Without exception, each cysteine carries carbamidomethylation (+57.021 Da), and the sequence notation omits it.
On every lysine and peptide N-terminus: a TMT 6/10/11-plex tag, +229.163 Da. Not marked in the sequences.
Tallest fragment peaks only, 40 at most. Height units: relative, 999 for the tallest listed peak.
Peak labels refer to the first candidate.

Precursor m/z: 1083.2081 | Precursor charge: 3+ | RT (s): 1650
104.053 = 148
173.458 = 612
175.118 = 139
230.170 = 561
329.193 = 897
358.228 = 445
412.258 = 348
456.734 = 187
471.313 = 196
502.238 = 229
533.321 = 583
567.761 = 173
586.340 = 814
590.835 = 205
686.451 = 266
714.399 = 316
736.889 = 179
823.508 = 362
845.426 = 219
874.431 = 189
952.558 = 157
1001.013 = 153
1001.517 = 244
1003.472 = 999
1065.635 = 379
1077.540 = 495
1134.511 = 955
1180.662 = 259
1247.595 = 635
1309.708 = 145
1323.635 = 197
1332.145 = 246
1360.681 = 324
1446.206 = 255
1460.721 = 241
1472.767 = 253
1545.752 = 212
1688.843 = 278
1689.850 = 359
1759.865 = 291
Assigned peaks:
175.118 → y1
329.193 → y3
686.451 → y4
823.508 → y5
412.258 → y5²⁺
952.558 → y6
1065.635 → y7
533.321 → y7²⁺
1180.662 → y8
590.835 → y8²⁺
1309.708 → y9
1472.767 → y10
736.889 → y10²⁺
1688.843 → y12
1759.865 → y13
1001.013 → y15²⁺
358.228 → b1
471.313 → b2
586.340 → b3
714.399 → b4
874.431 → b5
1003.472 → b6
1134.511 → b7
1247.595 → b8
1360.681 → b9
1077.540 → p-NH3³⁺
104.053 → imm M
230.170 → whole tag
1001.517 → y15²⁺ M+1
1689.850 → y12 M+1
Top candidate: QLDQCEMILQASEYEDLEHKPGR - 99%
Chemical formula: C133[13C]8H225N35[15N]2O46S2 | Mass error: -0.9 ppm | Matched intensity: 82% | Backbone bonds with an ion: 20 of 22 | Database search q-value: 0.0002 | Protein's organism: Homo sapiens | Measured neutral mass: 3246.602 Da

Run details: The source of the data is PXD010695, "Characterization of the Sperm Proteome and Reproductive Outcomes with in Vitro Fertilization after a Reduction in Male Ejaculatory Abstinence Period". The biological material was derived from Homo sapiens. Sample details: material: sperm from semen; clinical group: normal. Digestion enzyme: trypsin. Data were collected with HCD fragmentation on Orbitrap Fusion.